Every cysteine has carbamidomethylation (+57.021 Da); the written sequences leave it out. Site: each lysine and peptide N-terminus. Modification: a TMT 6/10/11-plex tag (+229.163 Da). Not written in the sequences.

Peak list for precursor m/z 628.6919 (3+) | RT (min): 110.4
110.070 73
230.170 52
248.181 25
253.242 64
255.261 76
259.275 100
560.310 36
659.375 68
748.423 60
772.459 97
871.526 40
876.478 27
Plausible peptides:
#1 GICVIVHGAPMSGK, probability 0.90
PTMs: only the fixed ones; Intensity explained: 63%; Cleavages seen: 6 of 13; Protein match: Hydrocephalus-inducing protein (MGAL_10B001985, A0A8B6ER63); Residues: 2087-2100; Residues whose order the peaks leave open: G1-C3, G8-A9, P10-K14
Annotation:
imm. H: 110.070
cleaved tag: 230.170
b3: 560.310
b4: 659.375
y5: 748.423
b5: 772.459
b6: 871.526
y7: 876.478

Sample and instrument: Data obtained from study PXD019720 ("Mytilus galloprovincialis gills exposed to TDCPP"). Sampled organism(s): Mytilus galloprovincialis. Proteins were subjected to digestion with trypsin. Acquisition was done on LTQ Orbitrap Elite.